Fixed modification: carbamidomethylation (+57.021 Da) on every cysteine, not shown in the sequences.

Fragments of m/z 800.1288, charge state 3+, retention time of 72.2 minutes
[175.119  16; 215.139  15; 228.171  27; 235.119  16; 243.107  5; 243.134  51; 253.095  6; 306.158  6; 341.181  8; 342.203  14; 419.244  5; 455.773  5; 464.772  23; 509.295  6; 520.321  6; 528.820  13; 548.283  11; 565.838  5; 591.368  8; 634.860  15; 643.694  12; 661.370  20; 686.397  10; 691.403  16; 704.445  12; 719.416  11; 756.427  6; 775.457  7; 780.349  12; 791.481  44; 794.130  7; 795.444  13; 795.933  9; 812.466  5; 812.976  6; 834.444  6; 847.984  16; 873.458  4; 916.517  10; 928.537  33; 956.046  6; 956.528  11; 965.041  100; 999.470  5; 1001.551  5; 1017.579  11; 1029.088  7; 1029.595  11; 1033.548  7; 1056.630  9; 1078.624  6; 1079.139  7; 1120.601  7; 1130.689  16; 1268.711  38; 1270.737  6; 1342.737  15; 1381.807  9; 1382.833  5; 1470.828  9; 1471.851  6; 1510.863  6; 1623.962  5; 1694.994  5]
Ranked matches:
#1 LEVKPHALELPDKHSLAFVVR (near certain, 99%)
Mods: none
Calculated mass: 2397.3532 Da
Mass error: +4.7 ppm
Intensity explained: 83%
Bonds covered: 15 of 20
Protein match: Ribosomal protein uL30-like (RPL7L1, Q6DKI1)
Residues: 81-101
Taxon: Homo sapiens
Residues whose order the peaks leave open: L1-E2, L8-E9, P11-D12, F18-V20
Annotation:
  175.119 y1
  520.321 y4
  591.368 y5
  704.445 y6
  791.481 y7
  928.537 y8
  464.772 y8 2+
  1056.630 y9
  528.820 y9 2+
  1268.711 y11
  634.860 y11 2+
  1381.807 y12
  691.403 y12 2+
  812.466 y14 2+
  847.984 y15 2+
  916.517 y16 2+
  965.041 y17 2+
  1029.088 y18 2+
  1078.624 y19 2+
  719.416 y19 3+
  243.134 b2
  342.203 b3
  775.457 b7
  1017.579 b9
  509.295 b9 2+
  565.838 b10 2+
  1342.737 b12
  1470.828 b13
  455.773 y8-H2O 2+
  956.046 y17-H2O 2+
  956.528 y17-NH3 2+
  686.397 b6-H2O
  795.444 b14-H2O 2+
  795.933 b14-NH3 2+
  215.139 a2
  794.130 p-H2O 3+
  228.171 VK internal
  235.119 PH internal
  306.158 PHA internal
  341.181 PDK internal
  419.244 PHAL internal
  548.283 PHALE internal
  661.370 PHALEL internal
  1029.595 y18 2+ M+1

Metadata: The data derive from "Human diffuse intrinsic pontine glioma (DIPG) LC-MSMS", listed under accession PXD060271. The sample under study is from Homo sapiens. For digestion, trypsin was used. Fragmentation: HCD; instrument: Q Exactive HF.